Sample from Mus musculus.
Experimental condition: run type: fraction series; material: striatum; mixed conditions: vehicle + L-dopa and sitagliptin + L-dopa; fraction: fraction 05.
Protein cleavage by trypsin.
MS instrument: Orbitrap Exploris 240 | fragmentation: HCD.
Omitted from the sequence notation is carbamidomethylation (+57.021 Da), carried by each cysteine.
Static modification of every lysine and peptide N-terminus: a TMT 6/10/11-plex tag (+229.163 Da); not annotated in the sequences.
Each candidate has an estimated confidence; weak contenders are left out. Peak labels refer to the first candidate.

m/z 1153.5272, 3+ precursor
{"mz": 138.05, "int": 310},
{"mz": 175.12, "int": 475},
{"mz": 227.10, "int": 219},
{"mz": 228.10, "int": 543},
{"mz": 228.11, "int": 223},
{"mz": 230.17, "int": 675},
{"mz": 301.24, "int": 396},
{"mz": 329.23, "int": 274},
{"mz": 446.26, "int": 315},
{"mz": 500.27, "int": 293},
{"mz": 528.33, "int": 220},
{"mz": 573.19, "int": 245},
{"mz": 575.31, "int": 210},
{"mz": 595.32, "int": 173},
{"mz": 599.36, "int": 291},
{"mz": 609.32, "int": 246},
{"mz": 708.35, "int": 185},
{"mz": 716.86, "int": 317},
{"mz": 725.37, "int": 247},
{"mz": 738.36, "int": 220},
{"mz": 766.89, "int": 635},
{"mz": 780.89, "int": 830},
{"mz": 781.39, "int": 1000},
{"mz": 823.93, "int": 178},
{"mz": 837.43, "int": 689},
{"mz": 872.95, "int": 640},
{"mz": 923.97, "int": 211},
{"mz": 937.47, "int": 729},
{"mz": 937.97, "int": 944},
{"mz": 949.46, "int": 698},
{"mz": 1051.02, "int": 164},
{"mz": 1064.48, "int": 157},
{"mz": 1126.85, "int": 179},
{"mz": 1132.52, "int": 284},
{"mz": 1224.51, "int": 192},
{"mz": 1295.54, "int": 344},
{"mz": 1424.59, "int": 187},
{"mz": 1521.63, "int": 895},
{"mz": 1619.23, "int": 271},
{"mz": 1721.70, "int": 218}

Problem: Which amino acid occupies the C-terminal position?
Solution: The residue is arginine (R).

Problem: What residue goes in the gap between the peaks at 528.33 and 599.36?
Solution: The step is 71.03; alanine (A) has residue mass 71.04 and matches it.

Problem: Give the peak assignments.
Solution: 175.12 (y1), 446.26 (y4), 575.31 (y5), 738.36 (y6), 329.23 (b1), 528.33 (b3), 599.36 (b4), 609.32 (b9++), 716.86 (b11++), 780.89 (b12++), 837.43 (b13++), 872.95 (b14++), 937.47 (b15++), 949.46 (y8-CH4SO), 1064.48 (y9-CH4SO), 1224.51 (y10-CH4SO), 1295.54 (y11-CH4SO), 1424.59 (y12-CH4SO), 1521.63 (y26-NH3++), 708.35 (b11-NH3++), 301.24 (a1), 227.10 (internal EP), 573.19 (internal PEACD), 230.17 (cleaved tag), 781.39 (b12++ isotope), 937.97 (b15++ isotope)

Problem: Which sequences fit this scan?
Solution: VAQAFREGENTQIAEPEACDQM[Oxidation]YESLAR - almost certain

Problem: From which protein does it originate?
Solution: Ubiquinol-cytochrome c reductase complex assembly factor 2 (Uqcc2, Q9CQY6), residues 35 to 62.

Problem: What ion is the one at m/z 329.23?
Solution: What appears at m/z 329.23 is b1, namely the first residue (V), charge 1+.

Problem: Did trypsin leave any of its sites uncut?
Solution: It contains 1, located after R6.

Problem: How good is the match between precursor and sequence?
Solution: By calculation the m/z is 1153.5433, which means an error of -14.0 ppm.